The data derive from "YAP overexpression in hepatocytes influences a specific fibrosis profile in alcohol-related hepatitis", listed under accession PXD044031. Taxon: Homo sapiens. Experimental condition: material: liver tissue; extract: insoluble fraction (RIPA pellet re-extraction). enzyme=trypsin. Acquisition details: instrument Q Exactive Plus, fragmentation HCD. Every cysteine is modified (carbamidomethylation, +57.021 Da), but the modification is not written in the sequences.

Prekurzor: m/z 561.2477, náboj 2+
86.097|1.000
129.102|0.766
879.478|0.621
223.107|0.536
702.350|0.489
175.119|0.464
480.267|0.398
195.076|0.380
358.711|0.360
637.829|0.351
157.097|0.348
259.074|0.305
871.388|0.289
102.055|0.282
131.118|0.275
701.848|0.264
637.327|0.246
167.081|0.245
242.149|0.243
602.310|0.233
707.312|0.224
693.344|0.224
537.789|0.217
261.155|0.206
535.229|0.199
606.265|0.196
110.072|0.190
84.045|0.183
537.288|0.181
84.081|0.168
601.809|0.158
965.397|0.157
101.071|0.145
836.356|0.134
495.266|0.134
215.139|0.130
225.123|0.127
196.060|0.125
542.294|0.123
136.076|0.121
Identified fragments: 175.119: y1 | 535.229: y4 | 606.265: y5 | 707.312: y6 | 836.356: y7 | 965.397: y8 | 157.097: b2 | 129.102: a2 | 84.045: imm(E-H2O) | 102.055: imm(E)
Candidate: GVEETAAECR, confident, 99%
Formula: C43H72N14O19S | Precursor error: -0.9 ppm | Explained intensity: 26% | Observed mass: 1120.481 Da | Order not shown by the fragments: G1-V2, A7-C9